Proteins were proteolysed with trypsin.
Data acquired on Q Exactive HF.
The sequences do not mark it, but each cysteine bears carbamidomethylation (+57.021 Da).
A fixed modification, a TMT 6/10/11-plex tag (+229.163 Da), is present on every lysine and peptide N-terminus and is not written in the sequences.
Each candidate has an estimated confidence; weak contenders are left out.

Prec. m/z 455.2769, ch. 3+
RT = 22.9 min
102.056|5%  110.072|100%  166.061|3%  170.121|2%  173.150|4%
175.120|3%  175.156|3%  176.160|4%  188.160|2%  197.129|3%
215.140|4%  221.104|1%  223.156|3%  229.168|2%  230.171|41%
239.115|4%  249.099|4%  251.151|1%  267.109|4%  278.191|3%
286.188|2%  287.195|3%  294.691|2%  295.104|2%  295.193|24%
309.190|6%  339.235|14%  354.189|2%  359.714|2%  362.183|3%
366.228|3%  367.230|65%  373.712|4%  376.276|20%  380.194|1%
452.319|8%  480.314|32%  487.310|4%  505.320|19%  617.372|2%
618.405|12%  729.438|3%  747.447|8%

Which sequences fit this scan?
{"HIHELEK": "near certain, 99%"}

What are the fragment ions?
102.06 imm E | 110.07 imm H | 223.16 internal IH-CO | 230.17 whole tag | 239.12 internal HE-CO | 249.10 internal HE-H2O | 251.15 internal IH | 267.11 internal HE | 309.19 b3^2 | 339.24 a1 | 362.18 internal IHE-H2O | 367.23 b1 | 373.71 b4^2 | 376.28 y1 | 380.19 internal IHE | 452.32 a2 | 480.31 b2 | 487.31 y2-H2O | 505.32 y2 | 617.37 b3 | 618.41 y3 | 729.44 y4-H2O | 747.45 y4

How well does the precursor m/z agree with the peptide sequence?
The theoretical value, m/z 455.2748, yields a relative error of +4.6 ppm.

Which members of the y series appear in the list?
y1, y2, y3 and y4.

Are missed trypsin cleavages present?
Missed sites: 0.